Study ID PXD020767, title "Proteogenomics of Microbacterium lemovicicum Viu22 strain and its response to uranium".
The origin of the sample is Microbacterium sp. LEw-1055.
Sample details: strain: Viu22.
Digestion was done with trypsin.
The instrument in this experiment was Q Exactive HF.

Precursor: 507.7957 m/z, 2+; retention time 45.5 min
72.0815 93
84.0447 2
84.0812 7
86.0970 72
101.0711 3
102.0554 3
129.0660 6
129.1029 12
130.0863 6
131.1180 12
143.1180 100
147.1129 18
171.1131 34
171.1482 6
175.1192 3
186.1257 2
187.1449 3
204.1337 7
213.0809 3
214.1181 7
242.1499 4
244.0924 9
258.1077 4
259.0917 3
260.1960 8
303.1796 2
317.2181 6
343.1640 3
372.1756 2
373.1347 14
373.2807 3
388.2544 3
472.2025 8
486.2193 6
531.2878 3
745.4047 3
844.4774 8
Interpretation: AVVNEEIIK
Posterior probability: 99%
Competing matches: none
Chemical formula: C45H79N11O15 | Precursor mass error: +1.1 ppm | Explained intensity: 87% | Cleavages seen: 5 of 8 | Precursor neutral mass: 1013.577 Da
Annotated peaks: 72.08 imm. V; 84.04 imm. E-18; 84.08 imm. K-17; 86.10 imm. L/I; 102.06 imm. E; 129.10 y1-18; 130.09 y1-17; 143.12 a2; 147.11 y1; 171.11 b2; 186.13 internal-VN-28; 214.12 internal-VN; 244.09 internal-NE; 259.09 internal-EE; 260.20 y2; 343.16 internal-VNE; 372.18 internal-EEI; 373.13 internal-NEE; 373.28 y3; 472.20 internal-VNEE; 486.22 internal-NEEI; 745.40 y6; 844.48 y7